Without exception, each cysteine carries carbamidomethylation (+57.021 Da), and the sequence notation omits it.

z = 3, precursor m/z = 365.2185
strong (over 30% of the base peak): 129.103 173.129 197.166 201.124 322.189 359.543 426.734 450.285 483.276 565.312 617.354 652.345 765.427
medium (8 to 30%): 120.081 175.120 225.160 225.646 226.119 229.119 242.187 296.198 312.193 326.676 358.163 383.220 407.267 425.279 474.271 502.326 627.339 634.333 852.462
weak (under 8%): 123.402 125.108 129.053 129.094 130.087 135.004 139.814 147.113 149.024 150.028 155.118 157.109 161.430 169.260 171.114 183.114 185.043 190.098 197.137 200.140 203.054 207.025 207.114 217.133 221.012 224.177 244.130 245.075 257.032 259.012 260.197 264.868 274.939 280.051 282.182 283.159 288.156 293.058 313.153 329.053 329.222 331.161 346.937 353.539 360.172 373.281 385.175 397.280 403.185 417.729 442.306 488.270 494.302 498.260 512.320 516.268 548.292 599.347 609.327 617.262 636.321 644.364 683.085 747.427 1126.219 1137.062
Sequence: KLSLSDKFR
P(correct): 99%
Elemental formula: C49H84N14O14; Theoretical neutral mass: 1092.6291 Da; Matched intensity: 68%; Cleavages seen: 8 of 8; Precursor neutral mass: 1092.634 Da; Order not fixed by the main ion series: none
Assigned peaks: 322.189 -> y2 | 652.345 -> y5 | 173.129 -> internal LS-CO | 450.285 -> y3 | 483.276 -> y8(2+) | 201.124 -> internal LS | 426.734 -> y7(2+) | 359.543 -> parent-NH3(3+) | 765.427 -> y6 | 565.312 -> y4 | 175.120 -> y1 | 852.462 -> y7 | 225.160 -> b2-NH3 | 383.220 -> y6(2+) | 627.339 -> b6-NH3 | 326.676 -> y5(2+) | 225.646 -> y3(2+) | 312.193 -> b3-NH3 | 634.333 -> y5-H2O | 120.081 -> imm. F | 425.279 -> b4-NH3 | 474.271 -> y8-H2O(2+) | 242.187 -> b2 | 183.114 -> internal LS-H2O | 417.729 -> y7-H2O(2+) | 644.364 -> b6 | 442.306 -> b4 | 217.133 -> y3-NH3(2+) | 329.222 -> b3 | 283.159 -> y4(2+) | 403.185 -> internal SLSD | 224.177 -> b2-H2O | 288.156 -> internal SLS | 244.130 -> internal DK | 313.153 -> internal SDK-H2O | 331.161 -> internal SDK | 157.109 -> y1-H2O

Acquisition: Species sampled: Homo sapiens. These are HCD spectra.